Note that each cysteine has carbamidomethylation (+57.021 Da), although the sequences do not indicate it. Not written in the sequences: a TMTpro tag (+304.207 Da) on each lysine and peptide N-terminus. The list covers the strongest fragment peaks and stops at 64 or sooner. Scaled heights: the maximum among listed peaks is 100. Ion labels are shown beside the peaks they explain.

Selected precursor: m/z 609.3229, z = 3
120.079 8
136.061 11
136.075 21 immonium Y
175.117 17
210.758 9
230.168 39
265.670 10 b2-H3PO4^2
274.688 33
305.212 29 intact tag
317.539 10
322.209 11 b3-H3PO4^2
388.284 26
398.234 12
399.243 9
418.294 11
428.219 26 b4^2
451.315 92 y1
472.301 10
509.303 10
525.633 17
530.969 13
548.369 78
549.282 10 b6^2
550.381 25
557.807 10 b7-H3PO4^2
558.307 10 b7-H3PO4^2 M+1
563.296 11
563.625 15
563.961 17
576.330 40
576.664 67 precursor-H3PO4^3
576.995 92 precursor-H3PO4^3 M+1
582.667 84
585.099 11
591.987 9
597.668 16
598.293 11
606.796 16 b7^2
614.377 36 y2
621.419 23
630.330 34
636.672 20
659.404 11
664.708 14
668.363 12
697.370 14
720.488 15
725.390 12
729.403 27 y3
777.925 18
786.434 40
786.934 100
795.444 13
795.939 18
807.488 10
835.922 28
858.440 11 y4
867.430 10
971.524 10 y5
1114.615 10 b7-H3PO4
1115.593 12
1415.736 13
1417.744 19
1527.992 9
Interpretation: RS(+79.97)LNLEDYK (near certain, 99%)
Modifications: phosphorylation on S2 | Monoisotopic mass: 1824.9632 Da | Matched intensity: 33% | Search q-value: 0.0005 | Measured neutral mass: 1824.947 Da

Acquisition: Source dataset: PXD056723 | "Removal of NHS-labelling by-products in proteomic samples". The study covers Homo sapiens and Bos taurus. Sample conditions: strain: Expi293; material: cell line tryptic peptides; treatment: pooled quench conditions; extract: phosphopeptide enriched (Zr IMAC); pooled channels: Tris, hydroxylamine, methylamine quench. Enzyme: trypsin. The instrument in this experiment was Orbitrap Ascend; ions were fragmented by HCD.